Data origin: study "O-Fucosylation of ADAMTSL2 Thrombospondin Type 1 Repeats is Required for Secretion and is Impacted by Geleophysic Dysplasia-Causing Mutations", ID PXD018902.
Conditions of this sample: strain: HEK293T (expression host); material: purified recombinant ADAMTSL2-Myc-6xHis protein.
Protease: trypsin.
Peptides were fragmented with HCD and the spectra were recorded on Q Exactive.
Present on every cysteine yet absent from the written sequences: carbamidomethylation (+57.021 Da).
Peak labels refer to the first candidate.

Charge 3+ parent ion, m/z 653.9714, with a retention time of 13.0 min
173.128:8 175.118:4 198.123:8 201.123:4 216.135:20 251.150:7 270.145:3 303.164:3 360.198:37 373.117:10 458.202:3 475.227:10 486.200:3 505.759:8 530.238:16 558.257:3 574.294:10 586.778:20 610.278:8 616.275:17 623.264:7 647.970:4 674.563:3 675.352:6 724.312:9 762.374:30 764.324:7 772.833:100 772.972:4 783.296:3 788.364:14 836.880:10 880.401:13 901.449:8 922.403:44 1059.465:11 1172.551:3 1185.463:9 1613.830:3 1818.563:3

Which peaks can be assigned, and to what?
y_1 +R at 175.12 | y_3 +GQ at 360.20 | y_4 +D at 475.23 | y_5 +V at 574.29 | y_6 +T at 675.35 | y_7 +S at 762.37 | y_8 +C at 922.40 | y_9 +H at 1059.47 | y_9++ at 530.24 | y_10 +L at 1172.55 | y_10++ at 586.78 | y_12++ +CD at 724.31 | y_13++ +P at 772.83 | y_14++ +K at 836.88 | y_14+++ at 558.26 | y_15++ +S at 880.40 | y_16+++ +S at 616.28 | b_2 +IS at 201.12 | b_7 at 788.36 | b_8 +L at 901.45 | y_4-NH3 at 458.20 | y_13-NH3++ at 764.32 | b_3-H2O at 270.15 | a_2 at 173.13 | precursor-H2O+++ at 647.97 | int SK-H2O at 198.12 | int SK at 216.14 | int LH at 251.15 | int SSK at 303.16 | int PCD at 373.12 | int PCDL at 486.20 | int PCDLH at 623.26 | int PCDLHC at 783.30

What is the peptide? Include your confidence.
- ISSKPCDLHCSTVDGQR (firm)